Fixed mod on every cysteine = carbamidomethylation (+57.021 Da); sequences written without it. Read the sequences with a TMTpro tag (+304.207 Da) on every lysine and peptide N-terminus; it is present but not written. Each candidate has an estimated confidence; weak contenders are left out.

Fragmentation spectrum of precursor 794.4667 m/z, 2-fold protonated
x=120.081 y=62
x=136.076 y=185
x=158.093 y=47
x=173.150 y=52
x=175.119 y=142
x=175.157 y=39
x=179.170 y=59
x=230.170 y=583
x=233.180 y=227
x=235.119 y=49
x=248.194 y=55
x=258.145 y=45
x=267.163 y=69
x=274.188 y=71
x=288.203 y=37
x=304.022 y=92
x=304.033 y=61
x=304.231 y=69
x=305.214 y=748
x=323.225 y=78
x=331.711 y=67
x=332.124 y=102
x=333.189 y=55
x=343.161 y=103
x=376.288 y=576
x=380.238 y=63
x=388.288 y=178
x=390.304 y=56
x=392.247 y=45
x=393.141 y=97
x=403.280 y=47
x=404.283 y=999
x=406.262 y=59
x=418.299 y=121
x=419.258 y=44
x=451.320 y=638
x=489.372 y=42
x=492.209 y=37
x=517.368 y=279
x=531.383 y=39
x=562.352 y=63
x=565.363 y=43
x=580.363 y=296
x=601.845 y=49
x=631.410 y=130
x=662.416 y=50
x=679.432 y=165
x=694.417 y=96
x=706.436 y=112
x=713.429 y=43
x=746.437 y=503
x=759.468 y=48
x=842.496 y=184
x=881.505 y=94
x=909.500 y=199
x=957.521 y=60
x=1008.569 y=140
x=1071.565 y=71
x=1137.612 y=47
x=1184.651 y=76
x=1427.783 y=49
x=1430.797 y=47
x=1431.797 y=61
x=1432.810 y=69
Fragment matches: y1 451.320; y2 580.363; y3 679.432; y4 842.496; y5 957.521; y6 1071.565; y7 1184.651; b1 404.283; b2 517.368; b3 631.410; b4 746.437; b5 909.500; b6 1008.569; b7 1137.612; y2-H2O 562.352; a1 376.288; a2 489.372; a5 881.505; int. IND 343.161; int. NDY 393.141; int. NDYV 492.209; immonium Y 136.076; intact tag 305.214
Likeliest peptide: VINDYVEK
Confidence: confident
Modified residues: only the fixed ones
Elemental formula: C60[13C]14H120N12[15N]4O21
Calculated monoisotopic mass: 1586.9165 Da
Intensity explained: 63%
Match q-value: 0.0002
Order not fixed by the main ion series: none

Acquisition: organism=Rattus norvegicus. Proteins were cut into peptides with trypsin. Peptides were fragmented with HCD and the spectra were recorded on Q Exactive HF.